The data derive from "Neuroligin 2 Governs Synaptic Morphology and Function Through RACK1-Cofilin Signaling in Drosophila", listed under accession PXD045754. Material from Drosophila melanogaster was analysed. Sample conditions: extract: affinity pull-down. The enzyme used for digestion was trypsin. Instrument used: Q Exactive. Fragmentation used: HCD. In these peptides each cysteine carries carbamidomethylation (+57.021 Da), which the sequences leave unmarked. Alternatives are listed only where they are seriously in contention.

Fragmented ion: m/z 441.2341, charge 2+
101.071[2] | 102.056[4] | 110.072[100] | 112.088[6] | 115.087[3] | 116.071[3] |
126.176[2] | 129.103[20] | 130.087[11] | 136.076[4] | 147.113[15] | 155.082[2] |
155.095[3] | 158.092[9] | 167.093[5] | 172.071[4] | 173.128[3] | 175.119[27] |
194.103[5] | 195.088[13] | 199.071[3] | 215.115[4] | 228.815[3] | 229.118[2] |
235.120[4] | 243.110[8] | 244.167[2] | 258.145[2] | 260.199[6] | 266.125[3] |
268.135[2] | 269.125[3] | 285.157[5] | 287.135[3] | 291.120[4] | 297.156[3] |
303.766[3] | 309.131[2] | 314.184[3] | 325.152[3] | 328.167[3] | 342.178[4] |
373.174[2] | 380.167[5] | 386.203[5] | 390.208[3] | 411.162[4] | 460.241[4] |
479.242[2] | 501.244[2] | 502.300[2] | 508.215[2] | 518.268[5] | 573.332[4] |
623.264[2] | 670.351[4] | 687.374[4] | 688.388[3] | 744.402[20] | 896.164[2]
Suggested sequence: HGNAVVER
Assignment confidence: high
Other contenders: -
PTMs: none; Chemical formula: C36H60N14O12; Precursor error: +2.4 ppm; Matched intensity: 62%; Protein: Complex I assembly factor Egm, mitochondrial (Egm, Q5U117); Residues: 537-544; Organism: Drosophila melanogaster; Measured neutral mass: 880.454 Da; Order taken from the database: V6-E7
Peaks accounted for: imm E 102.056 | imm H 110.072 | imm R-NH3 112.088 | y1-NH3 158.092 | a2 167.093 | internal GN 172.071 | y1 175.119 | b2 195.088 | internal VE 229.118 | internal GNA 243.110 | internal NAV 285.157 | y2-NH3 287.135 | b3-H2O 291.120 | b3 309.131 | internal GNAV 342.178 | b4 380.167 | y3-NH3 386.203 | b5 479.242 | y4 502.300 | y5 573.332 | y6-NH3 670.351 | y6 687.374 | y7 744.402